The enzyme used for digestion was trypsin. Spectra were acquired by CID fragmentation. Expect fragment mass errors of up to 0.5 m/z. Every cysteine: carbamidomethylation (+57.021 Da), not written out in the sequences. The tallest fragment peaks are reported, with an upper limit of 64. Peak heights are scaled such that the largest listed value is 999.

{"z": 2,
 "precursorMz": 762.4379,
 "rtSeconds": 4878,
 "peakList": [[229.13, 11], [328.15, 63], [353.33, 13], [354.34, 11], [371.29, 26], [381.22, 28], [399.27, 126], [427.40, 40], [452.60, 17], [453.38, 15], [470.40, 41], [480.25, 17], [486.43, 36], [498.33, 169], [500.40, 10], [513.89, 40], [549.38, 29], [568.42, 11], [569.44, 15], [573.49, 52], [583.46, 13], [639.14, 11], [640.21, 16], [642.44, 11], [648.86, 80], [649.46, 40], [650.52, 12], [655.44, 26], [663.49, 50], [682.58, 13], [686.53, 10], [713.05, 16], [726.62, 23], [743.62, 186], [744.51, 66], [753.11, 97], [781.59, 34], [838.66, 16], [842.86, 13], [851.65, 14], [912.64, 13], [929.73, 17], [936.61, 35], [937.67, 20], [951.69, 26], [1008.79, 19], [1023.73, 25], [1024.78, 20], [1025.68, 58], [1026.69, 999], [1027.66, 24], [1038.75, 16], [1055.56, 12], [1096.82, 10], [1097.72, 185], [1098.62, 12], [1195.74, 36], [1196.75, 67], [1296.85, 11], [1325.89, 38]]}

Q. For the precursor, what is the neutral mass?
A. The neutral mass is 1522.861 Da, from (m/z − 1.00728) × 2.

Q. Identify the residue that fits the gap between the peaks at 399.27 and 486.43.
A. Gap 87.16: serine (S), residue mass 87.03.

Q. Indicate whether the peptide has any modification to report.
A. Yes, a heavy SILAC label on R15.

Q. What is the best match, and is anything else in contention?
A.
* VVEVAPSVGLSSTLR[+10.0083] [highly likely]
* VVEVAPSVGLSPTLR [less likely]

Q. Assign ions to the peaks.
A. 399.27 = y3, 486.43 = y4, 573.49 = y5, 686.53 = y6, 743.62 = y7, 1026.69 = y10, 513.89 = y10++, 1097.72 = y11, 549.38 = y11++, 1196.75 = y12, 1325.89 = y13, 663.49 = y13++, 427.40 = b4, 498.33 = b5, 781.59 = b8, 951.69 = b10, 726.62 = y7-NH3, 470.40 = a5, 753.11 = prec-H2O++, 744.51 = y7 isotope, 1027.66 = y10 isotope, 1098.62 = y11 isotope

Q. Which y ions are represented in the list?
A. y3, y4, y5, y6, y7, y10, y11, y12 and y13.